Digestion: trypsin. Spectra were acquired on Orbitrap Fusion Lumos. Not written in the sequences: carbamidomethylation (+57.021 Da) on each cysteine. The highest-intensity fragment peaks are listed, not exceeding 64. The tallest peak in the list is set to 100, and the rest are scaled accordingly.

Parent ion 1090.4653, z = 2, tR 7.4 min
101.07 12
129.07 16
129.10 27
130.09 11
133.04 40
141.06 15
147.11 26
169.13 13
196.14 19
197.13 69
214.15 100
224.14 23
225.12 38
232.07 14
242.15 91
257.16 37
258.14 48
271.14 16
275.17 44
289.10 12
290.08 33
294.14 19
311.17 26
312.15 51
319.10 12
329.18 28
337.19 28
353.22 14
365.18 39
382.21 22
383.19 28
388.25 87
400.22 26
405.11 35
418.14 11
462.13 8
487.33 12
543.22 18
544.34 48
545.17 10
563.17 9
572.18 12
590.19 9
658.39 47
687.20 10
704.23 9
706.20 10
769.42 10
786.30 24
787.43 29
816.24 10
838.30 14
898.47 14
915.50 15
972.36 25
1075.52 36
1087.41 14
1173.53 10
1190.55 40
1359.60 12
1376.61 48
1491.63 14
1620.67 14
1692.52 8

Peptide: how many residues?
Number of residues: 19.

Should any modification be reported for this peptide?
None.

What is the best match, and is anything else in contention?
QLSACEDGEDCQENGVLQK
Estimated confidence: confident

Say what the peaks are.
214.15 a2 | 242.15 b2 | 388.25 y3 | 312.15 b3-NH3 | 258.14 y2-NH3 | 544.34 y5 | 1376.61 y12 | 658.39 y6 | 275.17 y2 | 133.04 imm. C(cam) | 1190.55 y10 | 225.12 b2-NH3 | 257.16 y2-H2O | 1075.52 y9 | 405.11 CED internal | 290.08 CE internal | 787.43 y7 | 329.18 b3 | 383.19 b4-NH3 | 129.10 y1-H2O | 400.22 b4 | 147.11 y1 | 311.17 b3-H2O | 972.36 b9-H2O | 786.30 b7-H2O | 224.14 b2-H2O | 382.21 b4-H2O | 543.22 b5-NH3 | 271.14 NGV internal | 915.50 y8 | 1620.67 y14 | 898.47 y8-NH3 | 1491.63 y13 | 1087.41 b10-H2O | 232.07 AC internal | 289.10 CQ internal | 319.10 SAC internal | 101.07 a1 | 487.33 y4 | 1359.60 y12-NH3 | 418.14 CQE internal | 130.09 y1-NH3 | 769.42 y7-H2O | 1173.53 y10-NH3 | 462.13 CEDG internal

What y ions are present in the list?
y1, y2, y3, y4, y5, y6, y7, y8, y9, y10, y12, y13 and y14.